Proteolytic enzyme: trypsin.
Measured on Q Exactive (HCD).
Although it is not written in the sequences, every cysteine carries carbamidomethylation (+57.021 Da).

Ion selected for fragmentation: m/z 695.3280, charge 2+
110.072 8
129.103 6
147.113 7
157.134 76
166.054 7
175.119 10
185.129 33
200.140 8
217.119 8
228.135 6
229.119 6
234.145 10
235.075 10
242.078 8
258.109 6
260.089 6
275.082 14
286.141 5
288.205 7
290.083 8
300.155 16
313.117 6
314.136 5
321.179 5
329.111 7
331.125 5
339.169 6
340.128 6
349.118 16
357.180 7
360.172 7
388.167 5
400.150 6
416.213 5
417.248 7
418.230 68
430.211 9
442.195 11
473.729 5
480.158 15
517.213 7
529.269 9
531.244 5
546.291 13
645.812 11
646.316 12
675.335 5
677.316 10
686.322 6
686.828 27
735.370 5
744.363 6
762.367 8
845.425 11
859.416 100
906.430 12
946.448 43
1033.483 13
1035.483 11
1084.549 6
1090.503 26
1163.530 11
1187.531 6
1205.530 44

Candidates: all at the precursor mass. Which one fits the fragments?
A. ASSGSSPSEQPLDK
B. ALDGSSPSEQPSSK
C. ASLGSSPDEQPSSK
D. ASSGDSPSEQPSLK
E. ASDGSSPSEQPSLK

ALDGSSPSEQPSSK, choice B. Totals of matched b and y ions: 1 for A, 18 for B, 8 for C, 1 for D and 2 for E.

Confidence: very strong, 99%
Explained peaks:
859.42  y8
157.13  a2
418.23  y4
1205.53  y12
946.45  y9
185.13  b2
1090.50  y11
300.16  b3
1033.48  y10
546.29  y5
442.20  PSEQ internal
234.15  y2
430.21  y8++
529.27  y5-NH3
242.08  DGS-H2O internal
762.37  y7
217.12  y2-NH3
357.18  b4
147.11  y1
339.17  b4-H2O
260.09  DGS internal
129.10  y1-H2O
258.11  EQ internal
686.32  parent-H2O++
229.12  LD internal
1187.53  y12-H2O
744.36  y7-H2O
286.14  LDG internal
675.34  y6
314.14  PSE internal
531.24  b6
473.73  y9++
321.18  y3